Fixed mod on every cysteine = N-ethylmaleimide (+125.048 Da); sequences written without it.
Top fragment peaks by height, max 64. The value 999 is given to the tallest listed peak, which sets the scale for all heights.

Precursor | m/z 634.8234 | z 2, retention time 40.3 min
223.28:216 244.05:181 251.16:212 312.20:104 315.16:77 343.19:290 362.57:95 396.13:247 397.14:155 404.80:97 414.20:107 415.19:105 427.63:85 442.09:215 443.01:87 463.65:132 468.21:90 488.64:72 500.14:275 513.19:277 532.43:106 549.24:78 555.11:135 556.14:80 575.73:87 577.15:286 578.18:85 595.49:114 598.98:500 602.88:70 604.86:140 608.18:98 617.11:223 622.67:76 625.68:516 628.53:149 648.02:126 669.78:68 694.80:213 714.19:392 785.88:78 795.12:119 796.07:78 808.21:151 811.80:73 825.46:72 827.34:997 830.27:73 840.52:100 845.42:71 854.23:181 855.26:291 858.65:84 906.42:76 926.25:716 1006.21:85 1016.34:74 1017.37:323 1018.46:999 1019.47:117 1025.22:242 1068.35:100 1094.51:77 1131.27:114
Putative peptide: DGAVVIDVGMHR
Conf.: 99%
Chemical formula: C53H89N17O17S | Theoretical neutral mass: 1267.6343 Da | Neutral mass: 1267.632 Da | Order not shown by the fragments: G2-A3, G9-M10
Marked peaks:
  244.05 b3
  312.20 y2
  315.16 a4
  343.19 b4
  414.20 a5 or y7(2+)
  442.09 b5
  463.65 y8(2+)
  500.14 y4
  513.19 y9(2+)
  555.11 b6
  577.15 y11(2+)
  598.98 y5
  625.68 precursor-H2O(2+)
  714.19 y6
  808.21 b9-H2O
  827.34 y7
  926.25 y8
  1025.22 y9
  1094.51 b11

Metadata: The digesting enzyme was trypsin. Acquisition details: instrument Orbitrap Fusion Lumos, fragmentation CID. Fragment m/z values are accurate only to about 0.5.